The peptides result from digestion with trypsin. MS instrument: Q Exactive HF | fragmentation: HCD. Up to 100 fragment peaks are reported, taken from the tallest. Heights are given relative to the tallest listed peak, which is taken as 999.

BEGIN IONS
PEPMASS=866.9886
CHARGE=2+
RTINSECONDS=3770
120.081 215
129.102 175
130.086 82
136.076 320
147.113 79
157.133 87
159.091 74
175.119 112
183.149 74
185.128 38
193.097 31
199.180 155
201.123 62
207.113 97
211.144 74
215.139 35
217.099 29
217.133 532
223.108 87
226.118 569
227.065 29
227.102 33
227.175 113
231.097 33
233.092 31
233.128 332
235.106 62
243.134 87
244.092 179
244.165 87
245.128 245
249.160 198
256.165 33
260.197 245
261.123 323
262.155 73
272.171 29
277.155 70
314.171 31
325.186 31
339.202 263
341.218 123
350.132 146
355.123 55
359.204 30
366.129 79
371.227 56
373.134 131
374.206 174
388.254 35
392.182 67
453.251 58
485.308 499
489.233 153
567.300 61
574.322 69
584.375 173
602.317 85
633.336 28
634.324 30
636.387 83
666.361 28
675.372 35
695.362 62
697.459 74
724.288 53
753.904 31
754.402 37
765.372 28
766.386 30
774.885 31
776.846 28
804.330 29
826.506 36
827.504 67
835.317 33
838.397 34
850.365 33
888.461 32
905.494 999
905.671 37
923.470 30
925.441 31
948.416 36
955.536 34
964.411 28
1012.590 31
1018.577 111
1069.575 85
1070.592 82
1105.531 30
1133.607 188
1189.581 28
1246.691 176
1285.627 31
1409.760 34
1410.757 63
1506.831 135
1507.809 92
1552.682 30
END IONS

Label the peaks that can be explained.
y1+ 175.119, y2+ 272.171, y3+ 359.204, y5+ 567.300, y6+ 695.362, y8+ 905.494, y8++ 453.251, y9+ 1018.577, y10+ 1133.607, y11+ 1246.691, y12+ 1409.760, y13++ 753.904, b2+ 227.175, y8-NH3+ 888.461, a2+ 199.180, internal PLQ 339.202, internal LPY 374.206, internal YLD 392.182, internal PYLD 489.233, internal PYLDI 602.317, imm. Y 136.076, y13++ 13C 754.402

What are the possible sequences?
1. ILPYLDIPLQHASPR (0.99)

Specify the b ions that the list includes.
b2.

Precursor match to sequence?
The mass error is -2.6 ppm, as the calculated m/z is 866.9909.